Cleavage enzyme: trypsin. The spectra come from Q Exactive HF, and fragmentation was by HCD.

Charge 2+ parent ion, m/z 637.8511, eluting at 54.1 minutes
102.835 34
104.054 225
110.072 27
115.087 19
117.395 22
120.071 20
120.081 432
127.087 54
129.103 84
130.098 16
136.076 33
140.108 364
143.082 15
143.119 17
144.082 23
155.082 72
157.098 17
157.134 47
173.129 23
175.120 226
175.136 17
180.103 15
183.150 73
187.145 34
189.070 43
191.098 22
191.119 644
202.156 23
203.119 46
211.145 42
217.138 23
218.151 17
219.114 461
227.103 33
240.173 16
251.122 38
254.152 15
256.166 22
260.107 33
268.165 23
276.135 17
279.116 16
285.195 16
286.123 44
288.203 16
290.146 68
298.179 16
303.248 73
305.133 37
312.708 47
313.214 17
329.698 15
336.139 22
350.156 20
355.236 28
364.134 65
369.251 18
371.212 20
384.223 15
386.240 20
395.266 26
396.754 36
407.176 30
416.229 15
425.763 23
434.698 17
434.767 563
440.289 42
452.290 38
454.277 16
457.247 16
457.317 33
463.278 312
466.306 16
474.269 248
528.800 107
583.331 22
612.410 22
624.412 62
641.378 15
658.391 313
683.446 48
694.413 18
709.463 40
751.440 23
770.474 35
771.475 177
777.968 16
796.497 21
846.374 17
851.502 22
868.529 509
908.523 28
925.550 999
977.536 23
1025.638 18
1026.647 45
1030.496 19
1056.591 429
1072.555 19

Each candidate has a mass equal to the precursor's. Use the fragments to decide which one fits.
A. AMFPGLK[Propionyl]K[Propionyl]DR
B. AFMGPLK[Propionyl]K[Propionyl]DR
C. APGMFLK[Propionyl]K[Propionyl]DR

(B)
How many b and y ions match? 9 for A, 15 for B and 6 for C.

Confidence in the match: good, 90%
Assignments: y(7) (925.550) | a(2) (191.119) | y(6)(2+) (434.767) | y(6) (868.529) | b(2) (219.114) | Imm-F (120.081) | y(8) (1056.591) | y(4) (658.391) | y(7)(2+) (463.278) | y(3) (474.269) | y(1) (175.120) | Imm-M (104.054) | y(5) (771.475) | y(8)(2+) (528.800) | int. PL-28 (183.150) | int. GP (155.082) | y(2) (290.146) | int. GP-28 (127.087) | int. MGP (286.123) | int. MG (189.070) | int. PL (211.145) | int. FM-28 (251.122) | int. GPLK[Propionyl] (452.290) | b(4) (407.176) | y(7)-17 (908.523) | int. PLK[Propionyl] (395.266) | int. GPL (268.165) | y(6)-18(2+) (425.763) | int. FMG (336.139) | y(6)-17 (851.502) | y(5)(2+) (386.240) | b(3) (350.156) | int. K[Propionyl]K[Propionyl] (369.251) | int. PLK[Propionyl]K[Propionyl]D (694.413) | int. FM (279.116) | y(3)-17 (457.247) | y(7)-18(2+) (454.277)